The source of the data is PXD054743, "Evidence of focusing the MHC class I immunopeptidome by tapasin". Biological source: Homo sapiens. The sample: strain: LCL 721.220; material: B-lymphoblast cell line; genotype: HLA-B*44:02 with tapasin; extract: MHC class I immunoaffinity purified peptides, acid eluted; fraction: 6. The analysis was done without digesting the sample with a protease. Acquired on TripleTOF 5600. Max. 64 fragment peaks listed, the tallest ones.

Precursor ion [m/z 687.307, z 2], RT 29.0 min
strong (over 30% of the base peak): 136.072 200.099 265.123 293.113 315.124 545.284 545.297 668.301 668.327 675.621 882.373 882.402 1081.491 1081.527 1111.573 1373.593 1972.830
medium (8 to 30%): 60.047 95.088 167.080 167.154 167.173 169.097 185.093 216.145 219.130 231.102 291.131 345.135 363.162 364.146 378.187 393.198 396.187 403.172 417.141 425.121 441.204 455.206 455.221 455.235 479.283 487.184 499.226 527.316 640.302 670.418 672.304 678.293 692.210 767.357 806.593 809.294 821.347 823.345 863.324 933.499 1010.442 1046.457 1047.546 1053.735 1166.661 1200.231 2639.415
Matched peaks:
mz,ion
668.301,y6
293.113,b2
882.402,y8
265.123,a2
1081.491,y10
1373.593,precursor
364.146,b3
1046.457,b10-NH3
678.293,precursor-H2O^2
767.357,y7
1010.442,y9
Candidate peptides:
  YEAQDVGSGREY [90%]
Modifications: none
Elemental formula: C58H84N16O23
Monoisotopic mass: 1372.5895 Da
Protein match: Cyclin-G-associated kinase (GAK, O14976)
Residues: 55-66
Observed mass: 1372.599 Da
Order not fixed by the main ion series: Y1-E2, G7-Y12